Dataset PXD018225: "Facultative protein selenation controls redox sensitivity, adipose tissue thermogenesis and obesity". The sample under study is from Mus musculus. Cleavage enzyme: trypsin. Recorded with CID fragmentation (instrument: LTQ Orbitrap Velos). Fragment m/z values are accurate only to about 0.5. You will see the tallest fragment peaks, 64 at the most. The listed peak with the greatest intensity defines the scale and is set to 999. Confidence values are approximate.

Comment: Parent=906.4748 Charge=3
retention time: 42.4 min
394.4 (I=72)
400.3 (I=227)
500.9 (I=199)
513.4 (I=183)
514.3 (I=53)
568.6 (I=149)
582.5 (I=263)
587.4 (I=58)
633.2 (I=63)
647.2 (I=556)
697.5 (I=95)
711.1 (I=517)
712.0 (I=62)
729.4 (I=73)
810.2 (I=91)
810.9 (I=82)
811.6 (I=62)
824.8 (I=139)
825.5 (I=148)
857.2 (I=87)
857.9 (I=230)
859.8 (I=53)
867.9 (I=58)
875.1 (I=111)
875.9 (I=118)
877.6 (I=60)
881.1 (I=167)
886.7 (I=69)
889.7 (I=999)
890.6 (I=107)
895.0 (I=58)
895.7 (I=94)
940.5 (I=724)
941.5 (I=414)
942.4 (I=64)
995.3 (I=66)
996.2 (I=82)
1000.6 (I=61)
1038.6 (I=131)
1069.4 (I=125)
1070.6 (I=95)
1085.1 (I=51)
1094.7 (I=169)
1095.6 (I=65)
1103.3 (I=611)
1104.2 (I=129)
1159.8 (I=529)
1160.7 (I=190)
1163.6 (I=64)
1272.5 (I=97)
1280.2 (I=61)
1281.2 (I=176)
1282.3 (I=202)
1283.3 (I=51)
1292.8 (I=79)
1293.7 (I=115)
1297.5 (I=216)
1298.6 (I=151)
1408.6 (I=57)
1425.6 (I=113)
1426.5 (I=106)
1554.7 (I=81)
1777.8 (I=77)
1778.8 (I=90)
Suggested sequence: (+229.16)-K(+229.16)LSVNYEQC(+125.05)EPNSELPQR 0.99
PTMs: a TMT 6/10/11-plex tag on the N-terminus, a TMT 6/10/11-plex tag on K1 and N-ethylmaleimide on C9
Molecular formula: C112[13C]8H191N29[15N]2O38S
Cleavages seen: 14 of 17
Source protein: Interferon-induced, double-stranded RNA-activated protein kinase (Eif2ak2, Q03963)
Organism: Mus musculus
Interpreted peaks: 400.3 is y3, 513.4 is y4, 729.4 is y6, 940.5 is y8, 1069.4 is y9, 1297.5 is y10, 1425.6 is y11, 1554.7 is y12, 859.8 is y13 2+, 587.4 is b1, 394.4 is b3 2+, 886.7 is b4, 500.9 is b5 2+, 1163.6 is b6, 582.5 is b6 2+, 1292.8 is b7, 647.2 is b7 2+, 711.1 is b8 2+, 824.8 is b9 2+, 1777.8 is b10, 889.7 is b10 2+, 995.3 is b12 2+, 1038.6 is b13 2+, 1103.3 is b14 2+, 1159.8 is b15 2+, 1272.5 is b17 2+, 1408.6 is y11-NH3, 514.3 is y4 isotope, 941.5 is y8 isotope, 1070.6 is y9 isotope, 1298.6 is y10 isotope, 1426.5 is y11 isotope, 1778.8 is b10 isotope